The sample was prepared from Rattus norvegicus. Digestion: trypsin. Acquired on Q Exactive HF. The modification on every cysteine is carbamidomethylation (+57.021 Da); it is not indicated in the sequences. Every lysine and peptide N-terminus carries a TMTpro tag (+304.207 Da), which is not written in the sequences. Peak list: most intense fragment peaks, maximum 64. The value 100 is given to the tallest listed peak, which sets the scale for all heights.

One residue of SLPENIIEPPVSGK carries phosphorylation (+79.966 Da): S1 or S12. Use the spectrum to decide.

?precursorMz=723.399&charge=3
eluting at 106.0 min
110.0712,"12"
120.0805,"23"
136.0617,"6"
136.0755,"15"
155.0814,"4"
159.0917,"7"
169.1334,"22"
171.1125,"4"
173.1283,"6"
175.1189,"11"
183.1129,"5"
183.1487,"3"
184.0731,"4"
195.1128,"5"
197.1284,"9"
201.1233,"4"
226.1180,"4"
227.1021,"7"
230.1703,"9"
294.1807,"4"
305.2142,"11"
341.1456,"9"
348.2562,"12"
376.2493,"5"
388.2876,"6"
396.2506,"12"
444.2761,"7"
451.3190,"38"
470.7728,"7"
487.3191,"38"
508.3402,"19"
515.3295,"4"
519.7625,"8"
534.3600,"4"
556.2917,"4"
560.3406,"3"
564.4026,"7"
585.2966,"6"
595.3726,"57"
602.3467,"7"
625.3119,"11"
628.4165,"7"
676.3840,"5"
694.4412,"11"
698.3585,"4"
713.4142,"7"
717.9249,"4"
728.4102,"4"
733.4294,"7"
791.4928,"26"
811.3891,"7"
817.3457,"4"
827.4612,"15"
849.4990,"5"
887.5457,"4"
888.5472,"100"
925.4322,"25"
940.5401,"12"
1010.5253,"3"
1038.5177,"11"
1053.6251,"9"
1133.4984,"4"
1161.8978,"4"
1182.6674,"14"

The fragment evidence, y3 at 595.3726, y5 at 791.4928 and y6 at 888.5472, agrees with S1 but not with S12. Site: S1. Peptide: S(ph)LPENIIEPPVSGK.

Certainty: very high
Peak assignments:
169.1334	internal PV-28
195.1128	internal PP
197.1284	internal PV
227.1021	internal PE
294.1807	internal PPV
305.2142	cleaved tag
341.1456	internal PEN
396.2506	y5^2
451.3190	y1
487.3191	b2-98
508.3402	y2
585.2966	b2
595.3726	y3
694.4412	y4
713.4142	b4-98
791.4928	y5
811.3891	b4
827.4612	b5-98
888.5472	y6
925.4322	b5
940.5401	b6-98
1010.5253	a6
1038.5177	b6
1053.6251	b7-98
1182.6674	b8-98